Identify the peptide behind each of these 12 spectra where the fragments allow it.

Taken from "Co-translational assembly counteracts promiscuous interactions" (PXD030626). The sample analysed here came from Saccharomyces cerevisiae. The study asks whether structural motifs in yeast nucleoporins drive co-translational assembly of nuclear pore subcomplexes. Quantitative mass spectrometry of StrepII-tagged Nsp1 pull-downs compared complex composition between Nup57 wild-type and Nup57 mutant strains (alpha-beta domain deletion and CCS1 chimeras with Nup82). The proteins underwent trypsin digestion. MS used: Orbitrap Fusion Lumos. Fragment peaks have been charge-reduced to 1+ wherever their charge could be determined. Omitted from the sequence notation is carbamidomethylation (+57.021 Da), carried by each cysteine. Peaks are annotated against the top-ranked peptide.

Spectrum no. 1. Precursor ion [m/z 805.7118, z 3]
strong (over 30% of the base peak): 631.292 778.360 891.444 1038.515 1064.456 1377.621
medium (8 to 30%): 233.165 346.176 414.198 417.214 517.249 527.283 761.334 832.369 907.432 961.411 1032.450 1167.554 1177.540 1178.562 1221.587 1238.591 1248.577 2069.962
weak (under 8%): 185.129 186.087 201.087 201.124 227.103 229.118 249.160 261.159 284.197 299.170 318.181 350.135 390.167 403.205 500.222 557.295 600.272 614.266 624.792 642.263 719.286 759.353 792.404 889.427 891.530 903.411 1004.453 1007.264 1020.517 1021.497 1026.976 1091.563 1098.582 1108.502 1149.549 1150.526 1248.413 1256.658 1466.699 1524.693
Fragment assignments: 778.360 y6+, 1064.456 b10+, 631.292 y5+, 891.444 y7+, 1377.621 b13+, 1038.515 y8+, 1177.540 b11+, 761.334 y6-NH3+, 1167.554 y9+, 346.176 b3+, 1248.577 b12+, 1238.591 y10+, 417.214 b4+, 2069.962 y18+, 517.249 y4+, 233.165 internal FI-CO, 201.124 internal DI-CO, 229.118 internal DI, 318.181 a3+, 201.087 internal AE, 614.266 y5-NH3+, 624.792 b12++, 1149.549 y9-H2O+, 403.205 y3+, 1524.693 b14+, 1466.699 y12+, 185.129 internal IA, 1026.976 y18-NH3++, 1150.526 y9-NH3+, 500.222 y4-NH3+, 261.159 internal FI
Ranking:
- [Formyl]-GFIASDSDKDIAEFLFNNNNR - moderate

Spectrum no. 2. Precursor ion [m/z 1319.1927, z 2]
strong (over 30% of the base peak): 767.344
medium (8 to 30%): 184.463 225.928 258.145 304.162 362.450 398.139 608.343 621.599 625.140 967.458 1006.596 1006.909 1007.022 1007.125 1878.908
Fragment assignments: 767.344 y6+, 967.458 y8+, 304.162 y2+, 258.145 b3+
Ranking:
- SGLLATTINTLLQNLDSIPNHDER via the M+2 peak - low

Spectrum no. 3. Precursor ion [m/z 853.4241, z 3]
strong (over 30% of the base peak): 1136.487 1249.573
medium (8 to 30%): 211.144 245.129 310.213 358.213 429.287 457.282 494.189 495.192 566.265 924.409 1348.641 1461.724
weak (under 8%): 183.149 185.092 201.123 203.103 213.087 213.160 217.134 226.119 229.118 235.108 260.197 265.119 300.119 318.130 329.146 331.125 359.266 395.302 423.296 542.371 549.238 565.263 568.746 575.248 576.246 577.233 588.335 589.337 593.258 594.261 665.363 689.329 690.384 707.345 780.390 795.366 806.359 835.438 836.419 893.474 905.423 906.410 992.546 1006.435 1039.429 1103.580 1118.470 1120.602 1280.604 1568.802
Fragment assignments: 318.130 b3+, 893.474 y7+, 1103.580 y9-NH3+, 1120.602 y9+, 1568.802 y13+, 992.546 y8+, 300.119 b3-H2O+, 185.092 b2-H2O+, 780.390 y6+, 203.103 b2+, 665.363 y5+
Ranking:
- TTDLEAEDIDFSVQVIDQDKFK via the M+2 peak - high
PTMs: none
Stretches of unproven order: L4-I9, D10-V13, Q18-K22

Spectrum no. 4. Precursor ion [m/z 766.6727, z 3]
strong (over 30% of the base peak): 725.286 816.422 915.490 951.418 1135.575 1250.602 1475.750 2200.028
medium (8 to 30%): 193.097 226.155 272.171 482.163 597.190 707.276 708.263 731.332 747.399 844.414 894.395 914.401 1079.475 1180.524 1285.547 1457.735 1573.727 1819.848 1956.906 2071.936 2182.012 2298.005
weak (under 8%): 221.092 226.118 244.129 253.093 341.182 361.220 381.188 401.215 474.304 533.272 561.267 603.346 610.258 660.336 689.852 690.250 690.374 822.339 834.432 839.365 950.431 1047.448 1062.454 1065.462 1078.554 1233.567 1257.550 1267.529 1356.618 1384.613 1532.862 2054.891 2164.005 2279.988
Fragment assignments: 1475.750 y14-H3PO4+, 725.286 b6+, 915.490 y9-H3PO4+, 1250.602 y12-H3PO4+, 816.422 y8-H3PO4+, 1135.575 y11-H3PO4+, 747.399 y7+, 1956.906 y18-H3PO4+, 2298.005 precursor+, 1573.727 y14+, 482.163 internal DHND, 2071.936 y19-H3PO4+, 226.155 internal PK, 708.263 b6-NH3+, 914.401 y8+, 1285.547 b11+, 707.276 b6-H2O+, 193.097 internal GY-CO, 1819.848 y17-H3PO4+, 474.304 y4+, 561.267 internal PKDGY, 1078.554 y10-H3PO4+, 341.182 internal DPK, 610.258 b5+, 1065.462 b9+, 689.852 y13-H3PO4++, 1257.550 a11+, 950.431 b8+, 690.374 y6+, 381.188 b3+, 221.092 internal GY, 361.220 y3+, 1047.448 b9-H2O+, 1384.613 b12+, 660.336 internal PKDGYV, 253.093 internal DH, 2054.891 y18+, 1062.454 b19++, 1267.529 b11-H2O+, 603.346 y5+, 244.129 b2+, 822.339 b7+, 226.118 b2-H2O+, 1356.618 a12+
Ranking:
- KDHNDDPKDGYVS[Phospho]GSEISVR - very high
PTMs: phosphorylation on S13
Error: +0.1 ppm
Stretches of unproven order: K1-D2, N4-D5, G10-Y11, S18-V19

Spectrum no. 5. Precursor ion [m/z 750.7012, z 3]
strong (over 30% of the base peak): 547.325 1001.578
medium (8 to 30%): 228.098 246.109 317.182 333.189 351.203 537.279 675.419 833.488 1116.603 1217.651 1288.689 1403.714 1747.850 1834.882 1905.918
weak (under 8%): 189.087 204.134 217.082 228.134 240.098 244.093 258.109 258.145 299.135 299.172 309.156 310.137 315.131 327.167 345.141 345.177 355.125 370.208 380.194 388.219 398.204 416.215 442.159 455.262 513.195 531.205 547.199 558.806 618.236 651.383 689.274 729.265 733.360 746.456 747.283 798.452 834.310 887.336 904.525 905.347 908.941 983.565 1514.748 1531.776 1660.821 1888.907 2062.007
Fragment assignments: none
Ranking: unassigned

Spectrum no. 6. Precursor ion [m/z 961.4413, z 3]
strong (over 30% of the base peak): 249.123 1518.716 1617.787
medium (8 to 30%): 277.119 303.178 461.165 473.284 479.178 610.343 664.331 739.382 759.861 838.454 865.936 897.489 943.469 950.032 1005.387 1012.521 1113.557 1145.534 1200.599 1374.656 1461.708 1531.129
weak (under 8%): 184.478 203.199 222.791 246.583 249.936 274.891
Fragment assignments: 1518.716 y16+, 1617.787 y17+, 249.123 a2+, 277.119 b2+, 610.343 y6+, 479.178 b4+, 473.284 y5+, 1200.599 y12+, 1374.656 y14+, 759.861 y16++, 1005.387 b9-NH3+, 1145.534 y23++, 1113.557 y11+, 865.936 y18++, 1012.521 y10+, 739.382 y7+, 838.454 y8+, 303.178 y3+, 461.165 b4-H2O+
Ranking:
- FESDISNNDEIVGSSSSTSSVEHGLGAR via the M+1 peak - very high
PTMs: none
Stretches of unproven order: F1-E2, S3-D4, S6-E10, G13-S14, G24-L25, G26-R28

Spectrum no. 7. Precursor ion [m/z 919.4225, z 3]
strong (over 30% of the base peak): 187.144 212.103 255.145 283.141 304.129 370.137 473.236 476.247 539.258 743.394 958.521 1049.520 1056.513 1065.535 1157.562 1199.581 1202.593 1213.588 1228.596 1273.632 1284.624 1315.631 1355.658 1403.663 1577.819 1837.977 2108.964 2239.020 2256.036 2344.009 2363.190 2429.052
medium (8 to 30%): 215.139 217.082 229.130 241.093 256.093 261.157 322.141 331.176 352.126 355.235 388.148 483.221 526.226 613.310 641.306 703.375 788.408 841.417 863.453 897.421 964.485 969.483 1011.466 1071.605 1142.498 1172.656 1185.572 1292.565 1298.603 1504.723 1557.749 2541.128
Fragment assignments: 2256.036 y19+, 2108.964 y18+, 1065.535 y9+, 1202.593 y10+, 1273.632 y11+, 370.137 b5-H2O+, 476.247 y4+, 2239.020 y19-NH3+, 388.148 b5+, 1185.572 y10-NH3+, 261.157 y2+, 1011.466 y17++, 964.485 y8+, 241.093 b4-H2O+, 483.221 b6-H2O+, 703.375 y6+
Ranking:
- GGGSEIFSNQDDYLAHTFNNLNTNK - high
PTMs: none
Error: -0.6 ppm
Stretches of unproven order: G1-E5, N9-L14, F18-N19, N20-L21, N22-T23, N24-K25

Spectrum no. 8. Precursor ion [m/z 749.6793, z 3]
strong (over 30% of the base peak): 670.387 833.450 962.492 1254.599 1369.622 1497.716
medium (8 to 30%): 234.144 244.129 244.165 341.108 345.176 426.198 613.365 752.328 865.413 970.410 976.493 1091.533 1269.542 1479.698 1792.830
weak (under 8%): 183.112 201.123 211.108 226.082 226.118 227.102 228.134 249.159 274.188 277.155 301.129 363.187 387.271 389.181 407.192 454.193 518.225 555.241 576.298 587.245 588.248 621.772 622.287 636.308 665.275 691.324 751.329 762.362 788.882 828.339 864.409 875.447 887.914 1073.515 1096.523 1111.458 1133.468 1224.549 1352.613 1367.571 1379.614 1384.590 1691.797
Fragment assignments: 1497.716 y12+, 1369.622 y11+, 1254.599 y10+, 833.450 y7+, 670.387 y6+, 962.492 y8+, 1091.533 y9+, 1479.698 y12-H2O+, 613.365 y5+, 244.129 internal KD, 407.192 internal KDY, 387.271 y3+, 1073.515 y9-H2O+, 227.102 internal PE, 274.188 y2+
Ranking:
- GYCHTKKDYEEYGPEIVR via the M+3 peak - high
PTMs: only the fixed ones
Stretches of unproven order: G1-K6, P14-E15, V17-R18

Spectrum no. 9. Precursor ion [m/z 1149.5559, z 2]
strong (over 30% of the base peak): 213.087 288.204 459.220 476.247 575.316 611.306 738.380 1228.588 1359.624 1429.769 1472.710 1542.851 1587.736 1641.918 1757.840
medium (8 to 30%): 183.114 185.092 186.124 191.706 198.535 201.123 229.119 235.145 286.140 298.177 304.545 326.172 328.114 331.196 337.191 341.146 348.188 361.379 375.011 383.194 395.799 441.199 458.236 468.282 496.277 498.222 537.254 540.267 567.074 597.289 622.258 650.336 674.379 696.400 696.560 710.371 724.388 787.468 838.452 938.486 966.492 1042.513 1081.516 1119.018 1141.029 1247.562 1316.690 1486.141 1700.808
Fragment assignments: 738.380 y6+, 1359.624 y11+, 1228.588 y10+, 213.087 internal DP, 1587.736 y13+, 611.306 internal PDLGLD, 1472.710 y12+, 476.247 y4+, 459.220 y4-NH3+, 1757.840 y15+, 575.316 y5+, 326.172 internal PDL, 328.114 internal DPD, 1081.516 y9+, 348.188 y3+, 710.371 b7+, 201.123 internal DL-CO, 966.492 y8+, 597.289 b6+, 441.199 internal DPDL, 185.092 internal DP-CO, 938.486 b9+, 496.277 internal PDLGL, 286.140 internal DLG, 1700.808 y14+, 458.236 y4-H2O+, 229.119 internal DL, 383.194 internal PDLG, 540.267 b5+
Ranking:
- VDPDLGLDLMFDEVYVQNSK via the M+1 peak - very high
PTMs: none
Stretches of unproven order: V1-L5, E13-V14, N18-K20

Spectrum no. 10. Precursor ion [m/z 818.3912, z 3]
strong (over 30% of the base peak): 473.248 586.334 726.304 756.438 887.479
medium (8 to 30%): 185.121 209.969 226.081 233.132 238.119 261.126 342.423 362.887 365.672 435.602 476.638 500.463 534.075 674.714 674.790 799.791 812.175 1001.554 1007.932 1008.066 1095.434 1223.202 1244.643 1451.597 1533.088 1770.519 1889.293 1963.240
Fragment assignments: 887.479 y8+, 756.438 y7+, 473.248 y4+, 586.334 y5+, 1095.434 b9+, 233.132 a2+, 1451.597 b12+, 261.126 b2+
Ranking:
- M[Oxidation]LEEGFQDELNEIMGLLPSNR via the M+2 peak - high
PTMs: oxidation on M1
Stretches of unproven order: M1-L2, E3-E9, L10-E12, G15-L16, P18-R21

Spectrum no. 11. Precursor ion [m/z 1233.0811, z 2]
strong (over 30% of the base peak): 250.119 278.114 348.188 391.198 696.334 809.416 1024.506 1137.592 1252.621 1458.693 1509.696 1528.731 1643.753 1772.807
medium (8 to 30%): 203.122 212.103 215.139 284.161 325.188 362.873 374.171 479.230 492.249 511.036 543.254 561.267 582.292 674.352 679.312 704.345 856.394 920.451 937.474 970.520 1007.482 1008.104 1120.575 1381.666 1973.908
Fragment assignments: 250.119 a2+, 1024.506 y9+, 696.334 y6+, 278.114 b2+, 391.198 b3+, 1772.807 y15+, 1643.753 y14+, 1528.731 y13+, 1252.621 y11+, 348.188 y3+, 809.416 y7+, 1137.592 y10+, 582.292 y5+, 1381.666 y12+, 561.267 b5-H2O+, 674.352 b6-H2O+, 937.474 y8+, 215.139 internal IT, 920.451 y8-NH3+, 492.249 b4+, 679.312 y6-NH3+, 374.171 b3-NH3+, 1007.482 y9-NH3+, 1120.575 y10-NH3+
Ranking:
- NYITSIEDFEDLSQINSFNSK via the M+1 peak - very high
PTMs: none
Stretches of unproven order: N1-Y2, S5-I6, S17-F18, N19-K21

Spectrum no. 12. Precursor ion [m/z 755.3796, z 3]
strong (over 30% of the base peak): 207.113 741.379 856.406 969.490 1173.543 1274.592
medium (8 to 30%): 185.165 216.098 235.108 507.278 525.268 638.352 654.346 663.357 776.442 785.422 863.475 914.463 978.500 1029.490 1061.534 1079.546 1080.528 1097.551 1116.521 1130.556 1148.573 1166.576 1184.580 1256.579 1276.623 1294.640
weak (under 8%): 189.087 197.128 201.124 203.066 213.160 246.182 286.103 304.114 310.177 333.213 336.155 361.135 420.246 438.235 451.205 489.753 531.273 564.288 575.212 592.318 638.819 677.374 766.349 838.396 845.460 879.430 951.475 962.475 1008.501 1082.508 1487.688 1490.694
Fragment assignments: 856.406 y8+, 969.490 y9+, 207.113 internal SF-CO, 741.379 y7+, 1079.546 b10+, 776.442 b7+, 978.500 b9+, 663.357 b6+, 507.278 y5+, 1080.528 y10-NH3+, 1148.573 b11-H2O+, 1294.640 b12+, 235.108 internal SF, 185.165 a2+, 1097.551 y10+, 654.346 y6+, 1276.623 b12-H2O+, 1184.580 y11+, 216.098 internal SQ, 1061.534 b10-H2O+, 1166.576 b11+, 863.475 b8+, 213.160 b2+, 310.177 b3-NH3+, 592.318 b5+, 489.753 b9++, 420.246 y4+, 333.213 y3+, 838.396 y8-H2O+, 951.475 y9-H2O+, 1487.688 y14+, 286.103 internal SDT-H2O, 845.460 b8-H2O+, 438.235 b4-NH3+, 203.066 internal SD, 189.087 internal TS, 451.205 internal NQHA, 304.114 internal SDT, 246.182 y2+, 531.273 b10-H2O++, 638.819 b12-H2O++, 201.124 internal IS
Ranking:
- VLNQHAISDTSQIDSFSSSVK via the M+1 peak - very high
PTMs: none
Stretches of unproven order: V1-L2, N3-H5, V20-K21